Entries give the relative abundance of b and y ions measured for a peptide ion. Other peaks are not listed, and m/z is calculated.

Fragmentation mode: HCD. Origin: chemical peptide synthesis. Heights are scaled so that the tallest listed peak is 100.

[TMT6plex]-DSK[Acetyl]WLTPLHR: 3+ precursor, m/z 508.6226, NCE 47
<peaks>
602.335 | 100 [b3]
175.119 | 97 [y1]
522.315 | 63 [y4]
345.197 | 45 [b1]
432.229 | 42 [b2]
312.178 | 26 [y2]
425.262 | 18 [y3]
623.362 | 16 [y5]
788.414 | 11 [b4]
736.446 | 8 [y6]
261.661 | 7 [y4(2+)]
451.253 | 4 [b5(2+)]
</peaks>

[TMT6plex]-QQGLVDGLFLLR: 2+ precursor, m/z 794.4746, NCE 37
<peaks>
718.461 | 100 [y6]
870.488 | 43 [b6]
175.119 | 33 [y1]
358.229 | 33 [b1]
927.510 | 26 [b7]
1040.594 | 24 [b8]
656.393 | 20 [b4]
1102.662 | 17 [y10]
1187.662 | 16 [b9]
486.287 | 15 [b2]
1230.720 | 15 [y11]
543.309 | 12 [b3]
755.461 | 12 [b5]
932.556 | 8 [y8]
833.488 | 7 [y7]
1300.746 | 6 [b10]
1413.830 | 6 [b11]
288.203 | 4 [y2]
548.355 | 4 [y4]
1045.641 | 4 [y9]
401.287 | 3 [y3]
661.440 | 1 [y5]
</peaks>

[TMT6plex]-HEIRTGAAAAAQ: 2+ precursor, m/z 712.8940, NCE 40
<peaks>
568.822 | 100 [b9(2+)]
147.076 | 98 [y1]
604.341 | 84 [b10(2+)]
533.304 | 68 [b8(2+)]
218.114 | 52 [y2]
496.272 | 46 [b2]
929.516 | 42 [y10]
367.229 | 33 [b1]
639.859 | 31 [b11(2+)]
609.356 | 25 [b3]
1058.559 | 25 [y11]
497.785 | 18 [b7(2+)]
1207.674 | 13 [b10]
1136.637 | 10 [b9]
765.457 | 9 [b4]
1065.600 | 9 [b8]
816.432 | 8 [y9]
462.267 | 5 [b6(2+)]
994.563 | 5 [b7]
</peaks>

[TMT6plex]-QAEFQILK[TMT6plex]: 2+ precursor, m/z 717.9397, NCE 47
<peaks>
358.229 | 100 [b1]
558.308 | 93 [b3]
376.276 | 79 [y1]
429.266 | 48 [b2]
489.360 | 37 [y2]
705.377 | 36 [b4]
833.435 | 33 [b5]
602.444 | 13 [y3]
730.502 | 6 [y4]
946.520 | 5 [b6]
877.571 | 4 [y5]
</peaks>

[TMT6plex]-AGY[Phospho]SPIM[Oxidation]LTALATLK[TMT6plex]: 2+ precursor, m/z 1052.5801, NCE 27
<peaks>
376.276 | 100 [y1]
590.407 | 45 [y3]
661.445 | 42 [y4]
301.207 | 40 [b1]
489.360 | 37 [y2]
688.290 | 37 [b4]
898.427 | 35 [b6]
601.258 | 33 [b3]
1514.753 | 28 [b12]
946.613 | 27 [y7]
1443.716 | 26 [b11]
845.566 | 23 [y6]
1059.698 | 21 [y8]
1158.547 | 20 [b8]
1206.733 | 19 [y9]
774.529 | 14 [y5]
358.229 | 11 [b2]
</peaks>

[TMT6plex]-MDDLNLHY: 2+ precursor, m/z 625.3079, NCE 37
<peaks>
818.392 | 100 [b5]
591.265 | 48 [b3]
319.140 | 28 [y2]
931.476 | 28 [b6]
704.349 | 27 [b4]
476.238 | 9 [b2]
361.211 | 4 [b1]
432.224 | 2 [y3]
534.771 | 2 [b7(2+)]
774.378 | 2 [y6]
</peaks>

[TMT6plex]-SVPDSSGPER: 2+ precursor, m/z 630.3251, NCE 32
<peaks>
632.300 | 100 [y6]
628.350 | 85 [b4]
844.380 | 49 [y8]
416.271 | 36 [b2]
317.202 | 23 [b1]
175.119 | 22 [y1]
859.436 | 22 [b7]
1085.531 | 14 [b9]
943.448 | 11 [y9]
802.414 | 9 [b6]
715.382 | 6 [b5]
458.236 | 4 [y4]
545.268 | 3 [y5]
401.214 | 2 [y3]
422.693 | 2 [y8(2+)]
747.327 | 2 [y7]
</peaks>

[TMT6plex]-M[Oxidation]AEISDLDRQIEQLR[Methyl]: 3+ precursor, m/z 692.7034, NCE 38
<peaks>
592.841 | 100 [y9(2+)]
478.785 | 58 [y7(2+)]
189.135 | 44 [y1]
850.452 | 32 [y14(2+)]
430.277 | 16 [y3]
559.320 | 15 [y4]
892.428 | 14 [b6]
672.404 | 13 [y5]
750.412 | 13 [y12(2+)]
800.462 | 13 [y6]
577.285 | 9 [b3]
650.354 | 8 [y10(2+)]
814.934 | 8 [y13(2+)]
823.917 | 6 [b12(2+)]
887.946 | 5 [b13(2+)]
302.219 | 4 [y2]
638.824 | 3 [b9(2+)]
690.369 | 3 [b4]
377.206 | 2 [b1]
536.299 | 2 [y8(2+)]
693.870 | 2 [y11(2+)]
702.853 | 2 [b10(2+)]
759.395 | 2 [b11(2+)]
944.488 | 2 [b14(2+)]
448.243 | 1 [b2]
</peaks>

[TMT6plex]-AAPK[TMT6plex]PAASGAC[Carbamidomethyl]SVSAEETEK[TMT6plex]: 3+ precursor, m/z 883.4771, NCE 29
<peaks>
1022.520 | 100 [y7]
764.421 | 60 [b12(2+)]
813.956 | 59 [b13(2+)]
720.905 | 43 [b11(2+)]
857.472 | 41 [b14(2+)]
864.451 | 41 [y5]
372.244 | 40 [b2]
376.276 | 40 [y1]
606.366 | 39 [y3]
935.488 | 36 [y6]
735.409 | 35 [y4]
533.345 | 31 [b7(2+)]
413.781 | 30 [b4(2+)]
640.890 | 30 [b10(2+)]
301.207 | 27 [b1]
957.511 | 26 [b16(2+)]
1139.094 | 24 [y18(2+)]
497.826 | 22 [b6(2+)]
576.861 | 22 [b8(2+)]
605.371 | 21 [b9(2+)]
505.318 | 20 [y2]
1022.033 | 18 [b17(2+)]
892.990 | 17 [b15(2+)]
826.555 | 16 [b4]
1121.589 | 16 [y8]
1208.621 | 16 [y9]
1174.612 | 11 [y19(2+)]
1368.651 | 11 [y10]
1822.869 | 10 [y16]
1137.078 | 8 [b19(2+)]
1583.742 | 8 [y13]
1496.710 | 7 [y12]
1072.557 | 6 [b18(2+)]
1280.773 | 6 [b10]
994.645 | 5 [b6]
1065.682 | 5 [b7]
911.938 | 4 [y16(2+)]
1439.689 | 4 [y11]
1654.779 | 4 [y14]
1152.714 | 3 [b8]
462.308 | 2 [b5(2+)]
469.297 | 2 [b3]
1090.567 | 2 [y17(2+)]
1527.835 | 2 [b12]
1626.904 | 2 [b13]
1713.936 | 1 [b14]
1725.816 | 1 [y15]
</peaks>

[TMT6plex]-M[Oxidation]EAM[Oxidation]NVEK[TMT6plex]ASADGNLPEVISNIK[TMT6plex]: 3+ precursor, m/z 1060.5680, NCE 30
<peaks>
1128.683 | 100 [y8]
1026.511 | 61 [b15(2+)]
884.437 | 44 [b12(2+)]
1412.831 | 34 [y11]
690.435 | 30 [y4]
376.276 | 25 [y1]
969.969 | 23 [b14(2+)]
803.519 | 20 [y5]
1057.615 | 14 [y16(2+)]
902.587 | 12 [y6]
603.403 | 10 [y3]
1139.558 | 10 [b17(2+)]
1241.767 | 10 [y9]
747.888 | 9 [b9(2+)]
489.360 | 8 [y2]
791.404 | 8 [b10(2+)]
564.845 | 7 [y8(2+)]
1189.093 | 7 [b18(2+)]
1245.635 | 7 [b19(2+)]
712.370 | 6 [b8(2+)]
826.923 | 6 [b11(2+)]
1527.858 | 6 [y12]
377.206 | 5 [b1]
506.248 | 5 [b2]
1066.475 | 5 [b7]
1122.136 | 5 [y17(2+)]
1337.728 | 5 [y21(2+)]
1402.714 | 5 [b22(2+)]
1031.630 | 4 [y7]
1228.692 | 4 [y19(2+)]
1355.810 | 4 [y10]
1402.249 | 4 [y22(2+)]
1685.927 | 4 [y14]
1346.172 | 3 [b21(2+)]
1598.895 | 3 [y13]
577.285 | 2 [b3]
912.947 | 2 [b13(2+)]
</peaks>

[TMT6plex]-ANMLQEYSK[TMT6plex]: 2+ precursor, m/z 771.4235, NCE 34
<peaks>
415.250 | 100 [b2]
546.291 | 98 [b3]
659.375 | 60 [b4]
787.433 | 57 [b5]
301.207 | 54 [b1]
376.276 | 52 [y1]
626.371 | 49 [y3]
916.476 | 49 [b6]
463.308 | 47 [y2]
755.414 | 35 [y4]
883.472 | 33 [y5]
996.556 | 21 [y6]
1079.539 | 16 [b7]
1127.597 | 13 [y7]
1166.571 | 8 [b8]
1241.640 | 8 [y8]
</peaks>